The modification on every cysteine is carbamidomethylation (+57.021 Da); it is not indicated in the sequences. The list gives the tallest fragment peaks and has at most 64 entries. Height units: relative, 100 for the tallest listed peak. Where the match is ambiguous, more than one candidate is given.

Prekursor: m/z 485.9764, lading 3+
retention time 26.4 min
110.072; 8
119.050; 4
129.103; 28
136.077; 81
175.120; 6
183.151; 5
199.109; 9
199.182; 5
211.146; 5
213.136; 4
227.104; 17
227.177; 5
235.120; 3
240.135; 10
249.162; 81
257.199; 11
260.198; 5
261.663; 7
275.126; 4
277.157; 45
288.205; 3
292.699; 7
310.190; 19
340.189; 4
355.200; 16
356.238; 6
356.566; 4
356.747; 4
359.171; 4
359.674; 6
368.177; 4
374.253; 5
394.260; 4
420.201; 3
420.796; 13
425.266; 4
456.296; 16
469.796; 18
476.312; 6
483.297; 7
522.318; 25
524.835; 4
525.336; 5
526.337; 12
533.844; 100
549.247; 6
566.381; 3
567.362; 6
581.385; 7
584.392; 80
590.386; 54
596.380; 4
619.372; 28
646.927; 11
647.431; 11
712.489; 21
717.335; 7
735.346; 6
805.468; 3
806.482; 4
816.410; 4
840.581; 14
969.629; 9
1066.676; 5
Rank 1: YLLPEKKPLARK
Reliability: 99%
Other contenders: nothing close
PTMs: none
Formula: C69H118N18O16
Monoisotopic mass: 1454.8973 Da
Backbone bonds with an ion: 8 of 11
Protein match: Ankyrin repeat domain-containing protein 55 (ANKRD55, Q3KP44)
Precursor neutral mass: 1454.907 Da
Order not fixed by the main ion series: P8-L9, A10-K12
Fragment annotation:
- y3 +ARK, 374.253
- y5 +PL, 584.392
- y5^2, 292.699
- y6 +K, 712.489
- y6^2, 356.747
- y7 +K, 840.581
- y7^2, 420.796
- y8 +E, 969.629
- y9 +P, 1066.676
- y9^2, 533.844
- y10^2 +L, 590.386
- y11^2 +L, 646.927
- b2 +YL, 277.157
- y1-H2O, 129.103
- y5-NH3, 567.362
- y8-H2O^2, 476.312
- y9-H2O^2, 524.835
- y10-H2O^2, 581.385
- a2, 249.162
- internal LP-CO, 183.151
- internal PE-CO, 199.109
- internal LL-CO, 199.182
- internal LP, 211.146
- internal PE, 227.104
- internal LL, 227.177
- internal KK, 257.199
- internal LPE, 340.189
- internal PEK, 355.200
- internal PEKK, 483.297
- imm Y, 136.077
- y9-H2O^2+i, 525.336
- y11^2+i, 647.431
Apparently also in the isolation window: PGHQEVSVPPHLR (3+), giving y1 175.120, y2 288.205, b4 420.201, y3 425.266, y4 522.318, b5 549.247, y5 619.372, b7 735.346, y7 805.468

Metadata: This one is from Homo sapiens. Enzymatic digestion was performed using trypsin. The technique used to fragment the peptides was HCD.